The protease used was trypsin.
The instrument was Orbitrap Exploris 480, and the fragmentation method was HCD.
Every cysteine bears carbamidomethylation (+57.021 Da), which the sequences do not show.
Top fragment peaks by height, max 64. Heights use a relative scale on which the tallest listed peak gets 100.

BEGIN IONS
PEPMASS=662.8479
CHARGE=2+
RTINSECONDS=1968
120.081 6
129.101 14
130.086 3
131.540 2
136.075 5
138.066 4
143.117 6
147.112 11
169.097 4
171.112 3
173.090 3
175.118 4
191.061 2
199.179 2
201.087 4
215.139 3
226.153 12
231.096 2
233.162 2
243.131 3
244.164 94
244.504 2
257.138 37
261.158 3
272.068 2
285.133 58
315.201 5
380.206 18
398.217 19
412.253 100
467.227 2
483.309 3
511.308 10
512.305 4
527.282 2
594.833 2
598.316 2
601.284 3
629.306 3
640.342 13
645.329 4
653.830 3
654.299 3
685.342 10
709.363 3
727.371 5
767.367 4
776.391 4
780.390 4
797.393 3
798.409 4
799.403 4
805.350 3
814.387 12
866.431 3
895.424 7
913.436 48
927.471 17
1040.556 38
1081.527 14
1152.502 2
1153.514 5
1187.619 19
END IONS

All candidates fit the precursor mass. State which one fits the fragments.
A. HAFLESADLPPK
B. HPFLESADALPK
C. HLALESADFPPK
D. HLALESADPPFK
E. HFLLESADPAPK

E: HFLLESADPAPK. The b and y ions that match come to 5 for A, 4 for B, 4 for C, 2 for D and 18 for E.

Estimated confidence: firm
Ion assignments:
ion	m/z
y4	412.253
y2	244.164
b2	285.133
b8	913.436
y10	1040.556
a2	257.138
b3	398.217
y11	1187.619
b3-H2O	380.206
y9	927.471
b10	1081.527
y1-H2O	129.101
b5	640.342
y2-H2O	226.153
y8	814.387
y1	147.112
y7	685.342
b8-H2O	895.424
imm(F)	120.081
b6	727.371
y3	315.201
b7	798.409
int(PA)	169.097
int(LE)	243.131
y1-NH3	130.086
int(LE-CO)	215.139
b6-H2O	709.363
int(FL)	261.158
int(FL-CO)	233.162
y6	598.316
y5	527.282